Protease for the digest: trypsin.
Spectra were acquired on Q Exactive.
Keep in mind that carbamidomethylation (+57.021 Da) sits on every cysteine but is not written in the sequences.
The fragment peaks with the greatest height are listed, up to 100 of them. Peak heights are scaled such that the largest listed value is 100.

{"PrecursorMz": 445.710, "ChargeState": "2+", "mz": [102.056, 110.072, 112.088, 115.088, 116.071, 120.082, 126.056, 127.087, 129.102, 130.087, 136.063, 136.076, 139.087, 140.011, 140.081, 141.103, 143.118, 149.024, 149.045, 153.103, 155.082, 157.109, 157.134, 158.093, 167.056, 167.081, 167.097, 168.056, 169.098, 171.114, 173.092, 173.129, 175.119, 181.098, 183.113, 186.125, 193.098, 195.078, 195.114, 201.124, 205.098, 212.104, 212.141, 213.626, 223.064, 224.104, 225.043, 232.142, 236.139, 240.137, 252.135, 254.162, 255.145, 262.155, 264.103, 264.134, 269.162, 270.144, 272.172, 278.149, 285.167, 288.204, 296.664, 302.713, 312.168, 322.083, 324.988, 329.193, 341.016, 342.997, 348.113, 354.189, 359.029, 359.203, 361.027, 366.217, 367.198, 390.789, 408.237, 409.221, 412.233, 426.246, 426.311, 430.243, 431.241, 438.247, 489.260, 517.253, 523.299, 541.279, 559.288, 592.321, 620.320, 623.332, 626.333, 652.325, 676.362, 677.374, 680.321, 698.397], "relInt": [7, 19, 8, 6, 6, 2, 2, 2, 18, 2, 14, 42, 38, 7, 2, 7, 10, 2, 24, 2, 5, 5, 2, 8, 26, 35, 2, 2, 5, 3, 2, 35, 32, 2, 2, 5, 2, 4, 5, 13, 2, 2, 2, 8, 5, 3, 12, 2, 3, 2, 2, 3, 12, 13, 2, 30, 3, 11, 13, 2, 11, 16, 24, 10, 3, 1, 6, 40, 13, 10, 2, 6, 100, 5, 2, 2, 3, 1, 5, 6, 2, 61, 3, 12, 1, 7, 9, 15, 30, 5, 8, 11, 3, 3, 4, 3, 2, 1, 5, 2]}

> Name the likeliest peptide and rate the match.
SLS(+79.97)PPPGR
Reliability: 0.99
Could also be: nothing close

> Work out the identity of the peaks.
112.088 [R-NH3 immonium]; 157.109 [y1-H2O]; 158.093 [y1-NH3]; 173.129 [a2]; 175.119 [y1]; 183.113 [b2-H2O]; 201.124 [b2]; 213.626 [y4²⁺]; 232.142 [y2]; 252.135 [internal PPG]; 262.155 [y5²⁺]; 270.144 [b3-H3PO4]; 296.664 [y6-H3PO4²⁺]; 312.168 [y3-NH3]; 329.193 [y3]; 367.198 [b4-H3PO4]; 408.237 [y4-H2O]; 409.221 [y4-NH3]; 426.246 [y4]; 523.299 [y5]; 592.321 [y6-H3PO4]

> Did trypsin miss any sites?
Missed sites: 0.